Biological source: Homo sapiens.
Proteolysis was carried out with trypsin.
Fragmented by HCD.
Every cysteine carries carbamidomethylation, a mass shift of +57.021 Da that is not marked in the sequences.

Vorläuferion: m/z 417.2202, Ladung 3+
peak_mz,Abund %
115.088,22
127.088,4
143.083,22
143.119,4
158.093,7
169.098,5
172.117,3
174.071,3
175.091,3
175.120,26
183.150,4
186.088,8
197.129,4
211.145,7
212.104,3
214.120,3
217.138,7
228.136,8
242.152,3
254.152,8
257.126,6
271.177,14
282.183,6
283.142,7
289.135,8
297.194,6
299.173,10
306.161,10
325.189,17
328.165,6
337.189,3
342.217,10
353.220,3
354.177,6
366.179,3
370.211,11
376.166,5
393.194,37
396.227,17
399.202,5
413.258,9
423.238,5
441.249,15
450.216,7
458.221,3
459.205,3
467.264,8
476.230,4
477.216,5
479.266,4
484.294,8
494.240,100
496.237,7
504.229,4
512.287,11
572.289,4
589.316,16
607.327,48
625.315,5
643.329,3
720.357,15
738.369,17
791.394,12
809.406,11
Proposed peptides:
#1 AAAGGLAMLTSMR - 99%
Elemental formula: C51H92N16O16S2
Monoisotopic mass: 1248.6319 Da
Intensity explained: 68%
Protein's organism: Homo sapiens
Measured neutral mass: 1248.639 Da
Ion assignments:
115.088	a2
143.083	b2
158.093	y1-NH3
175.120	y1
186.088	int(AGG)
214.120	b3
228.136	int(GGL)
242.152	int(GLA)
257.126	int(AAGG)
289.135	y2-NH3
299.173	int(AGGL)
306.161	y2
328.165	b5
376.166	y3-NH3
393.194	y3
423.238	b6-H2O
441.249	b6
476.230	y4-H2O
477.216	y4-NH3
484.294	a7
494.240	y4
512.287	b7
589.316	y5-H2O
607.327	y5
625.315	b8-H2O
643.329	b8
720.357	y6-H2O
738.369	y6
791.394	y7-H2O
809.406	y7